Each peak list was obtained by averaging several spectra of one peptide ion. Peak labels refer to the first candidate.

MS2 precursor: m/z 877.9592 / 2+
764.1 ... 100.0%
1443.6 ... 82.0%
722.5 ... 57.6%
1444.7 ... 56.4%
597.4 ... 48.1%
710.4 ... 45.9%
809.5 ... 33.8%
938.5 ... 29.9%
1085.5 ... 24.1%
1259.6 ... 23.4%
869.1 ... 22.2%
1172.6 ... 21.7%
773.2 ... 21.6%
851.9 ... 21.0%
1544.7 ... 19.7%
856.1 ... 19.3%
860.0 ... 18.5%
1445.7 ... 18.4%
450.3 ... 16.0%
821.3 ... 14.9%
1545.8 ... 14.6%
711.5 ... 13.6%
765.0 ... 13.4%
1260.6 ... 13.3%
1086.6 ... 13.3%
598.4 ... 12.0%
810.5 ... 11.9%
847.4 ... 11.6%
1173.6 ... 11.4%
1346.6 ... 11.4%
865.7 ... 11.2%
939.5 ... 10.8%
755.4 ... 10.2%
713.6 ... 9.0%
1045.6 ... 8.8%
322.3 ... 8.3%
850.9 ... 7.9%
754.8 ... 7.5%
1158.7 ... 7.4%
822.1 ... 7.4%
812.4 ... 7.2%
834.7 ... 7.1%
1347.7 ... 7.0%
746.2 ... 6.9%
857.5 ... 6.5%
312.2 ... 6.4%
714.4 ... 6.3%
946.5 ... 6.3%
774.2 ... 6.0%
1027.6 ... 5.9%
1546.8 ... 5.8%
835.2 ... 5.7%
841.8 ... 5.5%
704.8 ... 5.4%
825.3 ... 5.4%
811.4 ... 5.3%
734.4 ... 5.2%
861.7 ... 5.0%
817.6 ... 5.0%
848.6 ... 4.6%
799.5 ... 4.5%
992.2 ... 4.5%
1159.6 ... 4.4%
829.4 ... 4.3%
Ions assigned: 322.3 is y2; 450.3 is y3; 597.4 is y4; 710.4 is y5; 809.5 is y6; 938.5 is y7; 1085.5 is y8; 1172.6 is y9; 1259.6 is y10; 1346.6 is y11; 1443.6 is y12; 722.5 is y12^2+; 1544.7 is y13; 773.2 is y13^2+; 821.3 is y14^2+; 312.2 is b3; 817.6 is b8; 946.5 is b9; 1045.6 is b10; 1158.7 is b11; 713.6 is y12-18^2+; 764.1 is y13-18^2+; 812.4 is y14-18^2+; 799.5 is b8-18; 1027.6 is b10-18; 869.1 is parent-18^2+; 598.4 is y4 isotope; 711.5 is y5 isotope; 810.5 is y6 isotope; 939.5 is y7 isotope; 1086.6 is y8 isotope; 1159.6 is b11 isotope; 1173.6 is y9 isotope; 1260.6 is y10 isotope; 1347.7 is y11 isotope; 1444.7 is y12 isotope; 1545.8 is y13 isotope
Possible identities:
1. LPTPSSSFEVLFQFR - 0.99
PTMs: none | Theoretical neutral mass: 1753.9039 Da | Explained intensity: 77% | Backbone bonds with an ion: 13 of 14 | Source protein: L-type lectin-like domain-containing protein C126.08c (SPCC126.08c, O94401) | Protein positions: 77-91 | Taxon: Schizosaccharomyces pombe | Residues whose order the peaks leave open: F14-R15

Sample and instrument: The sample was prepared from Schizosaccharomyces pombe. Fragment ions were generated by CID. Fragment m/z values are accurate only to about 0.5.